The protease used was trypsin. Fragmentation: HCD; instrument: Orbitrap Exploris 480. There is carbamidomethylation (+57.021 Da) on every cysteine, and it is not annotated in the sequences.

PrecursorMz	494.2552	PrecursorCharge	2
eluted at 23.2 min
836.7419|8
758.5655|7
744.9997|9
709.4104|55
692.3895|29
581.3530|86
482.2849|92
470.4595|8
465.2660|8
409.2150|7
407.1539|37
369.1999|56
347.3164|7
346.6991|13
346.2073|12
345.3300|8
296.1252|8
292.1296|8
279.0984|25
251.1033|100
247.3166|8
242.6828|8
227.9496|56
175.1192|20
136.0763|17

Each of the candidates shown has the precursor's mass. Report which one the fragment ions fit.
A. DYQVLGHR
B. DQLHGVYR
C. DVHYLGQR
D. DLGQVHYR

Answer: A (DYQVLGHR). Matched fragment ions of the b and y series: 7 for A, 1 for B, 1 for C and 1 for D.

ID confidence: 0.99
Assignments: {"136.08": "immonium Y", "175.12": "y1", "251.10": "a2", "279.10": "b2", "292.13": "internal YQ", "346.70": "y6-NH3^2", "369.20": "y3", "407.15": "b3", "482.28": "y4", "581.35": "y5", "692.39": "y6-NH3", "709.41": "y6"}